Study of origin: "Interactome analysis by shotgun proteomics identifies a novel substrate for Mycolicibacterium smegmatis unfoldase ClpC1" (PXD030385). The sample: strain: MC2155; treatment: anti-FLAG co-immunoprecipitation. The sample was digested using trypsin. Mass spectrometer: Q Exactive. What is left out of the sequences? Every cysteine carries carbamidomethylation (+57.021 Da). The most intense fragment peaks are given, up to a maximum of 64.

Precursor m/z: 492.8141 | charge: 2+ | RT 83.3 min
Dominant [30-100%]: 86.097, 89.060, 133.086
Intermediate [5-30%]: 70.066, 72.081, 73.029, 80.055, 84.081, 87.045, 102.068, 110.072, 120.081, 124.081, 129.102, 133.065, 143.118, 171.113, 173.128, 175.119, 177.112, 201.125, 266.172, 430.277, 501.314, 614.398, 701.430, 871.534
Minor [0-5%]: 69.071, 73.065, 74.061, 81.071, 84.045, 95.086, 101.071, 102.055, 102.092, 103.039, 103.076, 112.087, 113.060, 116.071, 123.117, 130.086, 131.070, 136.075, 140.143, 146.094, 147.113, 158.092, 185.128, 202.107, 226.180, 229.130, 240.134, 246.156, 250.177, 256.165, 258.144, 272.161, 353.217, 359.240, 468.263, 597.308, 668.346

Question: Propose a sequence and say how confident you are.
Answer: LGISIAALAR
Confidence: secure, 99%

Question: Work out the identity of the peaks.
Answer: 86.097 (imm(L/I)) | 112.087 (imm(R-NH3)) | 143.118 (a2+) | 158.092 (y1-NH3+) | 171.113 (b2+) | 175.119 (y1+) | 229.130 (y2-NH3+) | 240.134 (int(GIS-H2O)) | 246.156 (y2+) | 256.165 (int(IAA)) | 258.144 (int(GIS)) | 272.161 (int(SIA)) | 353.217 (b4-H2O+) | 359.240 (y3+) | 430.277 (y4+) | 501.314 (y5+) | 614.398 (y6+) | 701.430 (y7+) | 871.534 (y9+)

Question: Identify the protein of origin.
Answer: Uncharacterized protein (MSMEI_0991, I7FZQ6), residues 68 to 77.